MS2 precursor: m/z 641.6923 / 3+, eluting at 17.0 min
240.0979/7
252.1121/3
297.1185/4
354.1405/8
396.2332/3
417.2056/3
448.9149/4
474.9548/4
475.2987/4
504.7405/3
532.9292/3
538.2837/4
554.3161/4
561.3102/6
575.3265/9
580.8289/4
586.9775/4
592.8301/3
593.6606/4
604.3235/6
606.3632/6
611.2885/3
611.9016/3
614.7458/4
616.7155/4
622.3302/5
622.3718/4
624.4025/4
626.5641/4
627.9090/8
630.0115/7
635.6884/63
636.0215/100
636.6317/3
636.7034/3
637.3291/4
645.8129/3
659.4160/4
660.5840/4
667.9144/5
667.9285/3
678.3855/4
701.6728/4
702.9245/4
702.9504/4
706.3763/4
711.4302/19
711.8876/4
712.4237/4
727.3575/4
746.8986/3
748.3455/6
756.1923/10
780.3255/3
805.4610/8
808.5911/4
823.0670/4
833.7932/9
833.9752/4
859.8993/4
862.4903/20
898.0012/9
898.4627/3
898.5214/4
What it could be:
1) QAGGGMSSFKTRVKSRIL | 90%
Modifications: none | Explained intensity: 56% | Cleavages seen: 7 of 17 | Protein match: Seminal vesicle secretory protein 5 (Svs5, P30933) | Measured neutral mass: 1922.055 Da
Annotated peaks: 240.0979 -> b3-NH3, 297.1185 -> b4-NH3, 354.1405 -> b5-NH3, 575.3265 -> y16(3+), 624.4025 -> y10(2+), 635.6884 -> precursor-H2O(3+), 636.0215 -> precursor-H2O(3+) iso1, 645.8129 -> b13-NH3(2+), 667.9144 -> y11(2+), 702.9245 -> y12-NH3(2+), 711.4302 -> y12(2+), 805.4610 -> y14(2+), 833.9752 -> y15(2+), 862.4903 -> y16(2+), 898.0012 -> y17(2+)

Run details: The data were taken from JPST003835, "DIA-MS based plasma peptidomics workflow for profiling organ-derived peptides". In terms of species, the sample is from Mus musculus. Recorded for this sample: material: muscle; extract: endogenous peptide extract. The peptides were measured without protease digestion. Note that the instrument was timsTOF HT.